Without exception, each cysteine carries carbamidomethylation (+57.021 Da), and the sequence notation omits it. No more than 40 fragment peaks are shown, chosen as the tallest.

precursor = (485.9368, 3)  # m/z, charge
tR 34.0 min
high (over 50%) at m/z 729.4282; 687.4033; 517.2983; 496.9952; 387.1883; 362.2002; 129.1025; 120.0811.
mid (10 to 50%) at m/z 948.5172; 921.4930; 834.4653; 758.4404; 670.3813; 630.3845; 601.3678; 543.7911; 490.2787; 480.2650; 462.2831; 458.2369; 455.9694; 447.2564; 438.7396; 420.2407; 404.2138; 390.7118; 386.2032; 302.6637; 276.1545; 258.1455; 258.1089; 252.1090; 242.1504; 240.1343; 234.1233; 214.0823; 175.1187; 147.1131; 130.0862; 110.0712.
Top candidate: EKIHNFGLIQEK (99%)
Mods: none | Calculated mass: 1454.7882 Da | Intensity explained: 67% | Cleavages seen: 9 of 11 | Measured neutral mass: 1454.789 Da | Stretches of unproven order: E1-K2, I3-H4
What each peak is:
147.1131 → y1
276.1545 → y2
404.2138 → y3
517.2983 → y4
630.3845 → y5
687.4033 → y6
834.4653 → y7
948.5172 → y8
258.1455 → b2
129.1025 → y1-H2O
130.0862 → y1-NH3
386.2032 → y3-H2O
387.1883 → y3-NH3
670.3813 → y6-NH3
240.1343 → b2-H2O
490.2787 → b4-H2O
302.6637 → b5-H2O²⁺
921.4930 → b8-H2O
480.2650 → p-NH3³⁺
242.1504 → IQ internal
252.1090 → HN internal
258.1089 → QE internal
110.0712 → imm. H
120.0811 → imm. F

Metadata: The biological material was derived from Homo sapiens. Dissociation method: HCD.